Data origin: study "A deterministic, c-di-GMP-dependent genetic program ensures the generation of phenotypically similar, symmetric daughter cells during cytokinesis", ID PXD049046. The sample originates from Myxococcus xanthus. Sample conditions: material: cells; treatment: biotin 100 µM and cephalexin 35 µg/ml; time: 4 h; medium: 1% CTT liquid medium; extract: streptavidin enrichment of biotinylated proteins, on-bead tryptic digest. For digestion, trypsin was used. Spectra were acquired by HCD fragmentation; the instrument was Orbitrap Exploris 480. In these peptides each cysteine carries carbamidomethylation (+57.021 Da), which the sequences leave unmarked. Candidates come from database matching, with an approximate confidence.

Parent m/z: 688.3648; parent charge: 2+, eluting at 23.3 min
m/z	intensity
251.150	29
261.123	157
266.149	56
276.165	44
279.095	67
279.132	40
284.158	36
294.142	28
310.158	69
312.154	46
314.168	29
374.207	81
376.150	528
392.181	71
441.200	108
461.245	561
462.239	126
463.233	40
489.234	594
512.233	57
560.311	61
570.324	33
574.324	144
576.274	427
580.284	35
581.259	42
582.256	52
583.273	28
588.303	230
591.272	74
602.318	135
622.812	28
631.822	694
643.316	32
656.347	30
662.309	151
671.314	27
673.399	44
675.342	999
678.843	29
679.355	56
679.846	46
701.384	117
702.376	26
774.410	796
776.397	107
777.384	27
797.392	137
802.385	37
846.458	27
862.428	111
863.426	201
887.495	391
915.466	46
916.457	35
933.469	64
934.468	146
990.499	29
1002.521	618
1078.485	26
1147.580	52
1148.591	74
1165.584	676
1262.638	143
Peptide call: LPYDLVVDGQTR
Assignment confidence: 99%
PTMs: none; Chemical formula: C61H98N16O20; Monoisotopic mass: 1374.7143 Da
Identified fragments: {"internal-PY": 261.123, "y2": 276.165, "internal-YD": 279.095, "internal-VVD": 314.168, "b3": 374.207, "internal-PYD": 376.150, "internal-YDL": 392.181, "y4": 461.245, "b4": 489.234, "a5": 574.324, "y5": 576.274, "internal-PYDLV": 588.303, "b5": 602.318, "y11-H2O++": 622.812, "y11++": 631.822, "y6": 675.342, "parent-H2O++": 679.355, "parent-NH3++": 679.846, "b6": 701.384, "y7": 774.410, "y8": 887.495, "y9": 1002.521, "y10-H2O": 1147.580, "y10-H2O isotope": 1148.591, "y10": 1165.584, "y11": 1262.638}